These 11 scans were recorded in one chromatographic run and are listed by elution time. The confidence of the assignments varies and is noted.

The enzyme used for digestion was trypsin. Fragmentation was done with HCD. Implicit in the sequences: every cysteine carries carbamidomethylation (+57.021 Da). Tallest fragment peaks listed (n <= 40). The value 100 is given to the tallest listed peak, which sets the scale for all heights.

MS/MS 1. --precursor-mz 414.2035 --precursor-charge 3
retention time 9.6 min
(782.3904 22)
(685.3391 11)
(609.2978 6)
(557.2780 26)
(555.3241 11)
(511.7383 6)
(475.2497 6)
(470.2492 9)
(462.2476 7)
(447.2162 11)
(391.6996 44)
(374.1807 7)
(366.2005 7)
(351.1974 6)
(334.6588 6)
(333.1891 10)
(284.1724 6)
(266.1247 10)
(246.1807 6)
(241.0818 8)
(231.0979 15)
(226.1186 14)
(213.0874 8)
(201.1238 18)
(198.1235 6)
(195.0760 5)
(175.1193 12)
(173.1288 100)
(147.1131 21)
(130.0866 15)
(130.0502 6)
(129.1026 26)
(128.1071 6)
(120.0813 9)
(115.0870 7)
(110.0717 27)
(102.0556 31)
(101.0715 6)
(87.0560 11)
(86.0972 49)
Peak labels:
mz,ion
86.0972,immonium L/I
101.0715,immonium Q
102.0556,immonium E
110.0717,immonium H
173.1288,a2
175.1193,y1
198.1235,internal-PQ-CO
201.1238,b2
226.1186,internal-PQ
333.1891,y3
334.6588,y6-NH3++
391.6996,y7++
447.2162,y8-H2O++
470.2492,y4
511.7383,y9-H2O++
557.2780,y5
685.3391,y6
782.3904,y7
Candidate: SLEEPQSHASR
Confidence: 0.99
Chemical formula: C50H81N17O20; Calculated monoisotopic mass: 1239.5844 Da; Cleavages seen: 7 of 10; Observed mass: 1239.589 Da

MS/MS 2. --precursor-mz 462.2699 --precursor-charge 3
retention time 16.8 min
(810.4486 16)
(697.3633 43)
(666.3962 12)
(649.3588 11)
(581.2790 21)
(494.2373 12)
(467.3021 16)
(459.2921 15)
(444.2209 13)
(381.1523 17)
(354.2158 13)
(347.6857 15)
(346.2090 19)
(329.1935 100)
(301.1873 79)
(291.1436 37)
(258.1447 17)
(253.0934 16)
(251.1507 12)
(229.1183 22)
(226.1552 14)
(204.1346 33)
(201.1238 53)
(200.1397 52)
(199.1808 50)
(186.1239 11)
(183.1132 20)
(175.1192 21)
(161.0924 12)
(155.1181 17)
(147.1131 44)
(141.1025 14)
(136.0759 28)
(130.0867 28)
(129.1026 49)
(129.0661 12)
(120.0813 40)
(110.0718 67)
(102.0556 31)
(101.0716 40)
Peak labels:
mz,ion
101.0716,immonium Q
102.0556,immonium E
129.1026,y1-H2O
130.0867,y1-NH3
147.1131,y1
226.1552,b2
258.1447,y2-NH3
346.2090,y3
354.2158,b3
459.2921,y4
467.3021,b4
649.3588,b6-NH3
666.3962,b6
Candidate: KPQIQAEQLAQK picked at isotope +3
Confidence: 0.99
Chemical formula: C60H104N18O19; Calculated monoisotopic mass: 1380.7725 Da; Cleavages seen: 7 of 11; Observed mass: 1383.788 Da (M+3 peak)

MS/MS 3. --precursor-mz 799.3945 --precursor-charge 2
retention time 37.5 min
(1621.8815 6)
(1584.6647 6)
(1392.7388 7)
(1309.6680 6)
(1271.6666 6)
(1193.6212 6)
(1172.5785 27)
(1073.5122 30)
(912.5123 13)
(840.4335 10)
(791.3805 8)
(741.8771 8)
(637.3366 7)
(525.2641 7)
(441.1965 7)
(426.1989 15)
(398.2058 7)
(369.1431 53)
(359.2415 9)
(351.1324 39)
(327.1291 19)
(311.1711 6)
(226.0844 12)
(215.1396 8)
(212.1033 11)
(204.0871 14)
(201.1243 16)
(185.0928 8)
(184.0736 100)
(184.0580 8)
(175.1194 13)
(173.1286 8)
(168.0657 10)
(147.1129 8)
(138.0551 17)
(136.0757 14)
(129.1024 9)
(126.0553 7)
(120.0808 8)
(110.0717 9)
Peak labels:
mz,ion
110.0717,immonium H
136.0757,immonium Y
175.1194,y1
185.0928,a2
311.1711,internal-PNV
327.1291,b3
359.2415,y3
398.2058,a4
426.1989,b4
525.2641,b5
637.3366,y5
741.8771,y13++
1073.5122,y9
1172.5785,y10
1271.6666,y11
Candidate: DPNVVGQNHYDIAR
Confidence: 0.99
Chemical formula: C68H104N22O23; Calculated monoisotopic mass: 1596.7645 Da; Cleavages seen: 7 of 13; Observed mass: 1596.774 Da

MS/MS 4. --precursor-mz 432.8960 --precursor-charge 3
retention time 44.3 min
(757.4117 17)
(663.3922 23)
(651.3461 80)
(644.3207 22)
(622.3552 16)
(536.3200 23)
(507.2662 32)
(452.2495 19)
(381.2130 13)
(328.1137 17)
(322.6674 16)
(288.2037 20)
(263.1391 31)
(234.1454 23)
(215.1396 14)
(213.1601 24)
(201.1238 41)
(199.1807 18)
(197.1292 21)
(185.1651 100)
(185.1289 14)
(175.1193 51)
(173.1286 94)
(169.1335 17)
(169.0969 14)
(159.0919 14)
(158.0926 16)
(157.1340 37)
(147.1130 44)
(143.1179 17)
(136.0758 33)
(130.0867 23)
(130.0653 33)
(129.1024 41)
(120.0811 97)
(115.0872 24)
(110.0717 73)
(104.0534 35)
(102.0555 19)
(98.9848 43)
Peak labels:
mz,ion
110.0717,immonium H
120.0811,immonium F
158.0926,y1-NH3
175.1193,y1
322.6674,y5++
328.1137,b3
507.2662,y4
644.3207,y5
757.4117,y6
Candidate: PDDIVLHFNAR
Confidence: 0.99
Chemical formula: C58H89N17O17; Calculated monoisotopic mass: 1295.6622 Da; Cleavages seen: 5 of 10; Observed mass: 1295.666 Da

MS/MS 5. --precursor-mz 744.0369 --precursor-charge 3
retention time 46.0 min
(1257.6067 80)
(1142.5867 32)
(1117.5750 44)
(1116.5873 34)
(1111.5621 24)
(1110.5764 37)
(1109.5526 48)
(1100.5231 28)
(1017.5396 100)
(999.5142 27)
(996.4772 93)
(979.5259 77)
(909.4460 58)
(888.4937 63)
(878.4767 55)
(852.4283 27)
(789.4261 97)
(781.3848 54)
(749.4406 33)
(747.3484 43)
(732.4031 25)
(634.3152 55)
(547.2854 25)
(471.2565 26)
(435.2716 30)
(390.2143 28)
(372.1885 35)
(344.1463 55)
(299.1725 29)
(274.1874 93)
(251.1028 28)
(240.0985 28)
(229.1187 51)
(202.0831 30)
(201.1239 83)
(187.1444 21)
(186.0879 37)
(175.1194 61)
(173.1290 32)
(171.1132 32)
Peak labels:
mz,ion
175.1194,y1
274.1874,y2
372.1885,y3-NH3
547.2854,y5
634.3152,y6
781.3848,y7
852.4283,y8
909.4460,y9
996.4772,y10
1109.5526,y11
Candidate: TSSTSATQQQVLSGAFSSADVR picked at isotope +2
Confidence: 0.90
Chemical formula: C91H150N28O37; Calculated monoisotopic mass: 2227.0717 Da; Cleavages seen: 9 of 21; Observed mass: 2229.089 Da (M+2 peak)

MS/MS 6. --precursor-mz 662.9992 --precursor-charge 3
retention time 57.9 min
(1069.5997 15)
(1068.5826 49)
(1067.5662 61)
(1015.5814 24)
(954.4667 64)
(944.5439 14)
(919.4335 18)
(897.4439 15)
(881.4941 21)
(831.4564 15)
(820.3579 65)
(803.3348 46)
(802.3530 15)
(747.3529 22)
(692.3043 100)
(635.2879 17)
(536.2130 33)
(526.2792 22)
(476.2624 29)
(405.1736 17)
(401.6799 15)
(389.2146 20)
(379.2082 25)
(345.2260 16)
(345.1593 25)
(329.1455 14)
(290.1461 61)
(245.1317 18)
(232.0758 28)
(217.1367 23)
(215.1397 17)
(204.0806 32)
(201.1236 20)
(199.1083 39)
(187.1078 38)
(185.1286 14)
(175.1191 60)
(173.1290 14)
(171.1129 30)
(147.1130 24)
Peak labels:
mz,ion
171.1129,internal-GL
175.1191,y1
290.1461,y2
379.2082,b3
401.6799,y7-H2O++
405.1736,y3
526.2792,b4
536.2130,y4
635.2879,y5
692.3043,y6
802.3530,y7-H2O
803.3348,y7-NH3
820.3579,y7
897.4439,b7
919.4335,y8
954.4667,b8
1067.5662,b9
Candidate: LQHFIEEGLVQGVMDDR picked at isotope +1
Confidence: 0.99
Chemical formula: C86H136N24O28S; Calculated monoisotopic mass: 1984.9677 Da; Cleavages seen: 12 of 16; Observed mass: 1985.976 Da (M+1 peak)

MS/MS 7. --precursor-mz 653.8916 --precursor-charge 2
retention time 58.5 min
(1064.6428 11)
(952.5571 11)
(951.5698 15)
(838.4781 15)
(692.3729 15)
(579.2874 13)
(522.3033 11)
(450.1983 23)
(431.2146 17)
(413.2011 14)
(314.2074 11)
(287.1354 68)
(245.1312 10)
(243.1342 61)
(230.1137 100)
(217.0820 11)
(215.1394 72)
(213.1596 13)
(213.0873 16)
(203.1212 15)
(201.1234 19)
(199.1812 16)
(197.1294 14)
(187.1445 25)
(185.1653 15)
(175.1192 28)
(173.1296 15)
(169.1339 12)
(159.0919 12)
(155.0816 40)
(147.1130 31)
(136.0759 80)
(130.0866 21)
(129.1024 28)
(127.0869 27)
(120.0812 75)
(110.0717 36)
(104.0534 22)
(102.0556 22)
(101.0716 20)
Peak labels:
mz,ion
102.0556,immonium E
110.0717,immonium H
129.1024,y1-H2O
130.0866,y1-NH3
147.1130,y1
215.1394,a2
243.1342,b2
838.4781,y7
951.5698,y8
1064.6428,y9
Candidate: IEILNDVHLIK
Confidence: 0.80
Alternatives: another sequence or form, probability 0.20
Observed mass: 1305.769 Da

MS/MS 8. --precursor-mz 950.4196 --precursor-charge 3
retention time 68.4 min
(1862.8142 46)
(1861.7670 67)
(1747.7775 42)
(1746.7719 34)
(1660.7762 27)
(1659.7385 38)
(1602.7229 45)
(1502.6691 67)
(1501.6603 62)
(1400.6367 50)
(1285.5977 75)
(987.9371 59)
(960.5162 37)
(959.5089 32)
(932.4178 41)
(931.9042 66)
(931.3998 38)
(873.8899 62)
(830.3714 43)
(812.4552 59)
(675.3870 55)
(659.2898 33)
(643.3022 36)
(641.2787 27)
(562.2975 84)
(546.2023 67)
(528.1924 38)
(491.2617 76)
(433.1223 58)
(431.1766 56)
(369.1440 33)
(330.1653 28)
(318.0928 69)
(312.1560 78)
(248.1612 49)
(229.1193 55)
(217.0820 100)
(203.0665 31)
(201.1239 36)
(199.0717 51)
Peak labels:
mz,ion
199.0717,b2-H2O
201.1239,internal-LD-CO
203.0665,internal-DS
217.0820,b2
229.1193,internal-LD
248.1612,y2
312.1560,b3-H2O
318.0928,internal-DSD
330.1653,b3
431.1766,internal-LDSD
433.1223,internal-DSDD
491.2617,y4
562.2975,y5
643.3022,y12++
675.3870,y6
830.3714,y16++
873.8899,y17++
931.3998,y18++
931.9042,y18++ isotope
959.5089,y8
960.5162,y8 isotope
987.9371,y19++
1285.5977,y12
1400.6367,y13
1501.6603,y14
1502.6691,y14 isotope
1602.7229,y15
1659.7385,y16
1746.7719,y17
1747.7775,y17 isotope
Candidate: DTLDSDDLLDSGTTDGN[-17.0265]GDFHLAGWTK
Confidence: 0.70
Alternatives: another sequence or form, probability 0.30
Observed mass: 2848.237 Da

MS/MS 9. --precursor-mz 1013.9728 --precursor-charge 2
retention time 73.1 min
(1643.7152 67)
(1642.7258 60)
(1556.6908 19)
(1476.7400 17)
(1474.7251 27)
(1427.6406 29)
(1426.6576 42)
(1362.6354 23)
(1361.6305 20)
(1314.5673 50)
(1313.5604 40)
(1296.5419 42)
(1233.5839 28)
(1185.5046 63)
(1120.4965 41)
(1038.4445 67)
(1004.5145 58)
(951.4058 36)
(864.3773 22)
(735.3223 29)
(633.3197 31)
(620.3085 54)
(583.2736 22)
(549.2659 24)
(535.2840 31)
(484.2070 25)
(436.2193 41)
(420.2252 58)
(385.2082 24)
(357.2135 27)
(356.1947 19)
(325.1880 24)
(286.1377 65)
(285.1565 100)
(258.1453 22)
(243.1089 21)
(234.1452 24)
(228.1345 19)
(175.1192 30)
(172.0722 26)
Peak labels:
mz,ion
234.1452,y2
258.1453,a3
286.1377,b3
357.2135,a4
385.2082,b4
420.2252,y3
549.2659,y4
583.2736,b6-H2O
620.3085,y5
735.3223,y6
864.3773,y7
951.4058,y8
1038.4445,y9
1185.5046,y10
1296.5419,y11-NH3
1313.5604,y11
1314.5673,y11 isotope
1426.6576,y12
1642.7258,y14
1643.7152,y14 isotope
Candidate: N[+0.9840]GLVSEIQFSSEDAEWSK
Confidence: 0.80
Alternatives: NGLVSEIQFSSEDAEWSK picked at isotope +1, probability 0.10
Observed mass: 2025.931 Da

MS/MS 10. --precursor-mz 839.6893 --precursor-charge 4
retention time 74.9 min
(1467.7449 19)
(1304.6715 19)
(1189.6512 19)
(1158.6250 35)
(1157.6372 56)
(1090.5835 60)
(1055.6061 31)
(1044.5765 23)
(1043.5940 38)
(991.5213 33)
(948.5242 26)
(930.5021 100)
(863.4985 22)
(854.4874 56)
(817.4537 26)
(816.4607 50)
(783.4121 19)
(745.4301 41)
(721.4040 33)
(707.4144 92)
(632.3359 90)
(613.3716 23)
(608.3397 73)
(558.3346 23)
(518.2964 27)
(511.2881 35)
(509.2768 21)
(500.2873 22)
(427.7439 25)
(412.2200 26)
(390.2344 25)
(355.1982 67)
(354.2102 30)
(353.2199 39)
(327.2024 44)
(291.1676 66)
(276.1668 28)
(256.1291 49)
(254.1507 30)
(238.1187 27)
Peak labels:
mz,ion
238.1187,internal-PSA-H2O
254.1507,b3
256.1291,internal-PSA
291.1676,y3
353.2199,internal-VPGV
355.1982,internal-VPSA
390.2344,y4
412.2200,b5
500.2873,y5-H2O
509.2768,internal-PSAVPG
511.2881,b6
518.2964,y5
608.3397,b7
613.3716,internal-PGVVFL
632.3359,y6
745.4301,y7
816.4607,y8
863.4985,b10
930.5021,y9
1043.5940,y10
1157.6372,y11
Candidate: GVPSAVPGVVFLSGGQSEEDATLNLNAINQVSGK picked at isotope +1
Confidence: 0.85
Alternatives: another sequence or form, probability 0.15
Chemical formula: C145H236N40O51; Calculated monoisotopic mass: 3353.7103 Da; Cleavages seen: 14 of 33; Observed mass: 3354.728 Da (M+1 peak)

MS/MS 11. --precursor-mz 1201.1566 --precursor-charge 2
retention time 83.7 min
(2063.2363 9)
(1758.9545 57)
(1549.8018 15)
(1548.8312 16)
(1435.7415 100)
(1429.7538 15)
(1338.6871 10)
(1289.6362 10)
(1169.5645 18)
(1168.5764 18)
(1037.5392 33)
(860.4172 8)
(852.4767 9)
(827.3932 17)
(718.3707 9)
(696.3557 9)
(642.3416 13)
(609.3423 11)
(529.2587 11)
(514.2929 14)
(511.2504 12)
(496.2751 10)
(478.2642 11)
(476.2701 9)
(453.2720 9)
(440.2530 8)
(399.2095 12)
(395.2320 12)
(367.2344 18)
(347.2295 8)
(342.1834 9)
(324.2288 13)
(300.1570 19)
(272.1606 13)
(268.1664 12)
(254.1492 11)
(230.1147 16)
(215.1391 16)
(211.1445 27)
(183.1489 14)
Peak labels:
mz,ion
183.1489,internal-PI-CO
211.1445,internal-PI
215.1391,a2
230.1147,internal-TQ
268.1664,internal-IPG
272.1606,a3
300.1570,b3
324.2288,internal-PII
342.1834,internal-IMP
347.2295,y3
395.2320,b4-H2O
399.2095,internal-PGIM
440.2530,internal-ITQP
476.2701,y4
496.2751,b5-H2O
514.2929,b5
609.3423,internal-PGIMPI
642.3416,b6
696.3557,y6
718.3707,y13++
827.3932,y7
852.4767,b8
1037.5392,y9
1168.5764,y10
1338.6871,y12
1435.7415,y13
1548.8312,y14
1758.9545,y16
Candidate: EIGITQPIIPGIMPIMGYESIK picked at isotope +1
Confidence: 0.99
Chemical formula: C110H182N24O31S2; Calculated monoisotopic mass: 2399.2844 Da; Cleavages seen: 12 of 21; Observed mass: 2400.299 Da (M+1 peak)